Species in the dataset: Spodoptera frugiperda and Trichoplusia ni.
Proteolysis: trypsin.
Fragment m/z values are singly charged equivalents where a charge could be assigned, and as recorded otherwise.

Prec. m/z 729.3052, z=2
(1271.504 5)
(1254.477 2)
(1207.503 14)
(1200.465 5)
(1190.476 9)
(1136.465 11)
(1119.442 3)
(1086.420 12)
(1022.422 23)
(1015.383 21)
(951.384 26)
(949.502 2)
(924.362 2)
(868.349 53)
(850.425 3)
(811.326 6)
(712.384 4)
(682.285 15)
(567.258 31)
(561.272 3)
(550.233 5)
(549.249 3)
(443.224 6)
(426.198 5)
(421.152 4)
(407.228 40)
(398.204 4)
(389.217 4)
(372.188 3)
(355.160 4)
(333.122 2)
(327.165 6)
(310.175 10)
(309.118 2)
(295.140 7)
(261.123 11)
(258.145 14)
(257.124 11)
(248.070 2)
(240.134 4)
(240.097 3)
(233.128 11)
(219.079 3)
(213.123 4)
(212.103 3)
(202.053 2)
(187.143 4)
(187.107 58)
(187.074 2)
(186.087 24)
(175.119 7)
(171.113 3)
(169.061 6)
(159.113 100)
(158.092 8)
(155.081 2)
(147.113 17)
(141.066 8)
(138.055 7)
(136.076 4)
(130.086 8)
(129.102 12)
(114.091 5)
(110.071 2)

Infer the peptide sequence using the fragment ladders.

The precursor at m/z 729.3052 with charge 2+ has a neutral mass of 1456.596 Da.

With water plus a proton (19.018) as the starting point, the y ladder from the C-terminus reads:
y1 147.113: +128.095 = K
y2 310.175: +163.062 = Y
y3 407.228: +97.053 = P
y4 567.258: +160.030 = C(+57.02)
y5 682.285: +115.027 = D
y6 811.326: +129.041 = E
y7 868.349: +57.023 = G
y8 1015.383: +147.034 = M(+15.99)
y9 1086.420: +71.037 = A
y10 1200.465: +114.045 = N
y11 1271.504: +71.039 = A
Last y -> MH+ (whole peptide): 186.10 = a gap that could be W, or S + V

Stepping through the b ions from the N-terminus, beginning from a proton (1.007):
b2 187.107: +186.100 = a gap that could be S + V
b3 258.145: +71.038 = A
b4 372.188: +114.043 = N
b5 443.224: +71.036 = A

These singly charged ions give only part of the sequence: (186.100 Da)ANAM(ox)GEDC(cam)PYK.

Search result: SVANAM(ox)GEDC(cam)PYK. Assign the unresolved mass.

- SV: calculated 186.100, observed 186.100
Calculated mass 1456.596 Da; observed 1456.596 Da.

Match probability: 99%
Fragment ions: 147.113 (y1 +K) | 310.175 (y2 +Y) | 407.228 (y3 +P) | 567.258 (y4 +C(cam)) | 682.285 (y5 +D) | 811.326 (y6 +E) | 868.349 (y7 +G) | 1015.383 (y8 +M(ox)) | 1086.420 (y9 +A) | 1200.465 (y10 +N) | 1271.504 (y11 +A) | 187.107 (b2 +SV) | 258.145 (b3 +A) | 372.188 (b4 +N) | 443.224 (b5 +A) | 129.102 (y1-18) | 130.086 (y1-17) | 389.217 (y3-18) | 549.249 (y4-18) | 550.233 (y4-17) | 951.384 (y8-64) | 1022.422 (y9-64) | 1136.465 (y10-64) | 1207.503 (y11-64) | 1254.477 (y11-17) | 240.134 (b3-18) | 355.160 (b4-17) | 426.198 (b5-17) | 159.113 (a2) | 158.092 (int AN-28) | 171.113 (int VA) | 186.087 (int AN) | 219.079 (int AM(ox)) | 233.128 (int PY-28) | 257.124 (int ANA) | 261.123 (int PY) | 333.122 (int NAM(ox)) | 421.152 (int C(cam)PY) | 136.076 (imm Y)